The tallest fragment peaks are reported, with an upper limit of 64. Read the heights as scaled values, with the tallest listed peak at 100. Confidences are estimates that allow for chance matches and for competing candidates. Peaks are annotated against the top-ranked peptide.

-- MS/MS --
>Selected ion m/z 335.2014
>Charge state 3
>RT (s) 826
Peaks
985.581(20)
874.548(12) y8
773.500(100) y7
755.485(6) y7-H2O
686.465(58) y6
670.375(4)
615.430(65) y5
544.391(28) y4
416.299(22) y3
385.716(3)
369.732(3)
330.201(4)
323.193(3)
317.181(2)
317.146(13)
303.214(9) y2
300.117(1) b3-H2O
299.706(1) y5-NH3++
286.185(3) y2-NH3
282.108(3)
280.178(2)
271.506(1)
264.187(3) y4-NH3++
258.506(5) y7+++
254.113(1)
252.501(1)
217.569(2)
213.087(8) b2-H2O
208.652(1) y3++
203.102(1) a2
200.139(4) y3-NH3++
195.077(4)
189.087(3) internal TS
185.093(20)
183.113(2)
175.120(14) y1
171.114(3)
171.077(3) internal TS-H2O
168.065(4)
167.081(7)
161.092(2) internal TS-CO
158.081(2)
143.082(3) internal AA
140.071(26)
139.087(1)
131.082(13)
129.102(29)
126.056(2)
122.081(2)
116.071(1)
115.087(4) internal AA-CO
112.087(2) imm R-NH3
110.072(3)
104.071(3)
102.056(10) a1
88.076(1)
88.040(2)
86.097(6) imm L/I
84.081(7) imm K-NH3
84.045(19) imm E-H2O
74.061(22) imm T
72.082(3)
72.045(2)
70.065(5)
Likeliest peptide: ETSAAKLKR (prob. 99%)
Mods: none
Elemental formula: C42H78N14O14
Share of listed intensity explained: 68%
Measured neutral mass: 1002.582 Da
Residues whose order the peaks leave open: none

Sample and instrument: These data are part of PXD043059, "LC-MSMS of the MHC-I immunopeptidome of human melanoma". Species: Homo sapiens. Experimental condition: extract: MHC class I immunoprecipitated peptides. Which protease was used? None; the peptides were measured undigested. Acquisition was done on orbitrap.